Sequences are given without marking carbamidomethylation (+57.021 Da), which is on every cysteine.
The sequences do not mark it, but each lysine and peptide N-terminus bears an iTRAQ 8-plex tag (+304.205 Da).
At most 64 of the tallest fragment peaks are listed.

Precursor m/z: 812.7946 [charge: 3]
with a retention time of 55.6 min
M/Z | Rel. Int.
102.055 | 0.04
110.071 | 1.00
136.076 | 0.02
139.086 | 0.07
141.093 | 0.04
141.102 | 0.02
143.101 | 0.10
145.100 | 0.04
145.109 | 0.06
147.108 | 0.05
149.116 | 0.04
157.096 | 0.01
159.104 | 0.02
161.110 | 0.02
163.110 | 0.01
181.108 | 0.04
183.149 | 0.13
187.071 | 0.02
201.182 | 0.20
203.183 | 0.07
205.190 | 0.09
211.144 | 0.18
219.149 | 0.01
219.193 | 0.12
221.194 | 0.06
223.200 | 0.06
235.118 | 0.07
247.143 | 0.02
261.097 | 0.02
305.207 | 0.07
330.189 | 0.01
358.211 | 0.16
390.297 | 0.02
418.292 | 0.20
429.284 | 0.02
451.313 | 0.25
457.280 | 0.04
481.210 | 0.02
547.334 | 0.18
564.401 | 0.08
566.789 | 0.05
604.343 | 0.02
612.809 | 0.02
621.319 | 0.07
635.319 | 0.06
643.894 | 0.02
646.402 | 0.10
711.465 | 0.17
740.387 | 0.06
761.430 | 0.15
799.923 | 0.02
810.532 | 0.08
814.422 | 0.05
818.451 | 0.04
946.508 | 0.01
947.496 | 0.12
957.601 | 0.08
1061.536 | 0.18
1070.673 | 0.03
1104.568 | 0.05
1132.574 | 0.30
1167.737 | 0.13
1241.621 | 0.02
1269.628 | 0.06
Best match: LEVN(deam)GENAHPLFVFLK
Confidence: 0.99
Modified residues: deamidation on N4; Error: -2.2 ppm; Explained intensity: 71%; Neutral mass: 2435.362 Da; Order not fixed by the main ion series: none
Ion assignments:
  102.06 E immonium
  110.07 H immonium
  183.15 int(PL-CO)
  187.07 int(GE)
  211.14 int(PL)
  219.15 int(FV-CO)
  235.12 int(HP)
  247.14 int(FV)
  358.21 int(PLF)
  390.30 a1
  418.29 b1
  451.31 y1
  457.28 int(PLFV)
  547.33 b2
  564.40 y2
  604.34 int(PLFVF)
  635.32 b9^2
  646.40 b3
  711.47 y3
  740.39 b11^2
  761.43 b4
  810.53 y4
  818.45 b5
  947.50 b6
  957.60 y5
  1061.54 b7
  1070.67 y6
  1132.57 b8
  1167.74 y7
  1269.63 b9

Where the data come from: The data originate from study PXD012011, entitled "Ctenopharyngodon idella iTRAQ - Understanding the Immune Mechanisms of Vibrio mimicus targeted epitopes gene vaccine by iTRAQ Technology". The sample analysed here came from Ctenopharyngodon idella. Peptides were produced with trypsin as the protease. Spectrometer: Q Exactive.